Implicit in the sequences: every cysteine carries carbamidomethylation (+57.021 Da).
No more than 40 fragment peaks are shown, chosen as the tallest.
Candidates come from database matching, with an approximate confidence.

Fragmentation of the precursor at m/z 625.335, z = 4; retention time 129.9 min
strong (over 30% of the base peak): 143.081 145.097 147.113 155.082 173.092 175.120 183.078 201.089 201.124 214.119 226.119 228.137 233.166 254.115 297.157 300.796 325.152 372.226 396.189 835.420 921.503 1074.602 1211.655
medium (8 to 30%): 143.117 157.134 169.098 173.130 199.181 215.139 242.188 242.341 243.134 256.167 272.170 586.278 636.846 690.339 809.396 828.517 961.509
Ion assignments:
y1 +K: 147.113
y8: 961.509
y9 +L: 1074.602
y10 +H: 1211.655
y15++: 921.503
b2 +EA: 201.089
b7: 586.278
b2-H2O: 183.078
b3-H2O: 254.115
b4-H2O: 325.152
b5-H2O: 396.189
a2: 173.092
int. AAA: 214.119
Best hit: EAAAAATAEFLQLHLESVEELKK
Est. probability: 0.90
Lower-ranked matches: none found
Monoisotopic mass: 2497.3064 Da
Share of listed intensity explained: 39%
From protein: Syntaxin-17 (Stx17, Q9Z158)
Residues: 96-118
Precursor neutral mass: 2497.311 Da
Order not shown by the fragments: E1-A2, A3-T7, E9-L13, E16-K22

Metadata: The sample comes from Rattus norvegicus. The sample: strain: Sprague-Dawley; material: liver; treatment: none (standard diet alone); dose: 0 mg/kg body weight; medium: standard diet; time: 12 weeks. The proteins underwent trypsin digestion. Spectra were acquired by HCD fragmentation; the instrument was Q Exactive.